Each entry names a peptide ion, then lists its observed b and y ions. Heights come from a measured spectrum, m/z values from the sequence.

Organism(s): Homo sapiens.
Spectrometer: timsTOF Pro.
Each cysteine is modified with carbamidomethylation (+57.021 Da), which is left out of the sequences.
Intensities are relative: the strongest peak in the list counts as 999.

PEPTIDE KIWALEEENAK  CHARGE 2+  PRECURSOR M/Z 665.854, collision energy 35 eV
m=719.321 i=999 <y6>
m=332.193 i=980 <y3>
m=499.303 i=886 <b4>
m=903.442 i=867 <y8>
m=590.278 i=829 <y5>
m=1089.521 i=773 <y9>
m=832.405 i=754 <y7>
m=1202.605 i=698 <y10>
m=612.387 i=490 <b5>
m=461.235 i=226 <y4>
m=999.515 i=226 <b8>
m=428.266 i=189 <b3>
m=1184.595 i=189 <b10>

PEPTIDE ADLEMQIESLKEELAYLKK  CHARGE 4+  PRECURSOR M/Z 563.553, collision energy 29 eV
m=551.355 i=999 <y4>
m=782.453 i=822 <y13++>
m=661.390 i=489 <y11++>
m=617.874 i=475 <y10++>
m=622.392 i=475 <y5>
m=912.003 i=453 <y15++>
m=561.332 i=439 <y9++>
m=429.198 i=418 <b4>
m=688.297 i=404 <b6>
m=300.155 i=397 <b3>
m=976.524 i=333 <y16++>
m=993.562 i=312 <y8>
m=275.208 i=290 <y2>
m=388.292 i=283 <y3>
m=311.700 i=269 <y5++>
m=497.284 i=255 <y8++>
m=1234.741 i=255 <y10>
m=864.519 i=227 <y7>
m=1121.656 i=227 <y9>
m=846.483 i=184 <y14++>
m=735.476 i=177 <y6>
m=801.381 i=142 <b7>
m=725.911 i=78 <y12++>
m=560.238 i=71 <b5>

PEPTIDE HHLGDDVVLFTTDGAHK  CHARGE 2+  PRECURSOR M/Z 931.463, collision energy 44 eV
m=412.230 i=999 <y4>
m=284.172 i=866 <y2>
m=628.305 i=560 <y6>
m=774.353 i=540 <b7>
m=275.125 i=510 <b2>
m=876.421 i=510 <y8>
m=388.209 i=469 <b3>
m=560.258 i=408 <b5>
m=1450.696 i=398 <b13>
m=355.209 i=275 <y3>
m=527.257 i=224 <y5>
m=675.284 i=224 <b6>
m=729.353 i=214 <y7>
m=1187.642 i=214 <y11>
m=986.505 i=204 <b9>
m=873.421 i=102 <b8>
m=989.505 i=102 <y9>

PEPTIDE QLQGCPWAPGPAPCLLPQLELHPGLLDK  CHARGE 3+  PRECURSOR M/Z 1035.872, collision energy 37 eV
m=1038.483 i=999 <b9>
m=427.230 i=771 <b4>
m=1232.617 i=757 <b22++>
m=587.261 i=671 <b5>
m=680.385 i=628 <y12++>
m=631.859 i=585 <y11++>
m=941.430 i=528 <b8>
m=1083.093 i=514 <y20++>
m=779.441 i=414 <y7>
m=922.011 i=328 <y16++>
m=1006.056 i=328 <y18++>
m=1034.567 i=185 <y19++>
m=642.382 i=157 <y6>
m=1021.568 i=143 <y9>
m=1260.178 i=143 <y23++>
m=1359.763 i=143 <y12>

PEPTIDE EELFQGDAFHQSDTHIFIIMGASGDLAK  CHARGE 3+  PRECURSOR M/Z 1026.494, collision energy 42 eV
m=952.483 i=999 <y18++>
m=1216.089 i=859 <y23++>
m=1244.584 i=743 <b22++>
m=590.314 i=720 <y6>
m=1001.950 i=639 <b17++>
m=503.282 i=627 <y5>
m=259.092 i=593 <b2>
m=647.304 i=581 <b5>
m=928.416 i=558 <b16++>
m=736.900 i=534 <y14++>
m=787.424 i=534 <y15++>
m=372.177 i=523 <b3>
m=519.245 i=476 <b4>
m=962.498 i=476 <y10>
m=1353.653 i=453 <y25++>
m=661.352 i=395 <y7>
m=1075.582 i=395 <y11>
m=1115.034 i=383 <b19++>
m=1302.575 i=383 <b11>
m=819.352 i=360 <b7>
m=1058.492 i=325 <b18++>
m=718.373 i=314 <y8>
m=704.325 i=302 <b6>
m=888.453 i=279 <y17++>
m=1021.012 i=279 <y19++>
m=695.307 i=267 <b12++>
m=849.413 i=267 <y9>
m=1222.650 i=267 <y12>
m=1037.457 i=256 <b9>
m=1180.554 i=256 <b20++>
m=871.874 i=244 <b15++>
m=1174.516 i=128 <b10>

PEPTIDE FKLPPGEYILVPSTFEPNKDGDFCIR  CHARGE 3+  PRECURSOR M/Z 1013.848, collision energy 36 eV
m=749.343 i=999 <y12++>
m=276.171 i=686 <b2>
m=389.255 i=575 <b3>
m=941.444 i=555 <y16++>
m=1015.535 i=545 <b18++>
m=1137.096 i=484 <b20++>
m=486.307 i=394 <b4>
m=611.288 i=373 <y10++>
m=1277.618 i=363 <y22++>
m=882.377 i=323 <y7>
m=845.466 i=313 <b15++>
m=721.408 i=222 <b13++>
m=1136.059 i=222 <y19++>
m=1054.528 i=121 <y18++>
m=595.302 i=111 <y4>
m=1326.144 i=101 <y23++>

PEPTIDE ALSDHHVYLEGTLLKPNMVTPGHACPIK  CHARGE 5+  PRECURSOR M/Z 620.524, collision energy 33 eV
m=879.451 i=999 <y8>
m=517.280 i=961 <y4>
m=583.285 i=909 <b10++>
m=939.010 i=826 <y17++>
m=775.403 i=774 <y14++>
m=760.374 i=759 <b7>
m=462.222 i=729 <b8++>
m=1187.615 i=706 <b22++>
m=588.317 i=668 <y5>
m=363.192 i=661 <y6++>
m=725.376 i=563 <y6>
m=611.796 i=556 <b11++>
m=440.229 i=473 <y8++>
m=391.703 i=436 <y7++>
m=490.753 i=436 <y9++>
m=357.250 i=421 <y3>
m=540.287 i=421 <y10++>
m=782.398 i=421 <y7>
m=967.521 i=390 <y18++>
m=272.160 i=383 <b3>
m=923.437 i=360 <b8>
m=1079.567 i=360 <y10>
m=1088.584 i=360 <y20++>
m=518.764 i=353 <b9++>
m=524.246 i=353 <b5>
m=661.305 i=338 <b6>
m=331.156 i=323 <b6++>
m=775.404 i=315 <b14++>
m=831.945 i=285 <y15++>
m=260.197 i=278 <y2>
m=718.862 i=270 <b13++>
m=605.807 i=240 <y11++>
m=1421.703 i=240 <y13>
m=711.355 i=233 <y13++>
m=662.320 i=210 <b12++>
m=662.829 i=210 <y12++>
m=1170.116 i=203 <y21++>
m=1222.585 i=180 <b11>
m=888.487 i=173 <y16++>
m=1010.520 i=173 <b18++>
m=1110.578 i=165 <b20++>
m=1032.042 i=150 <y19++>
m=944.999 i=98 <b17++>
m=980.498 i=98 <y9>
m=839.452 i=75 <b15++>
m=1036.521 i=75 <b9>
m=1324.650 i=75 <y12>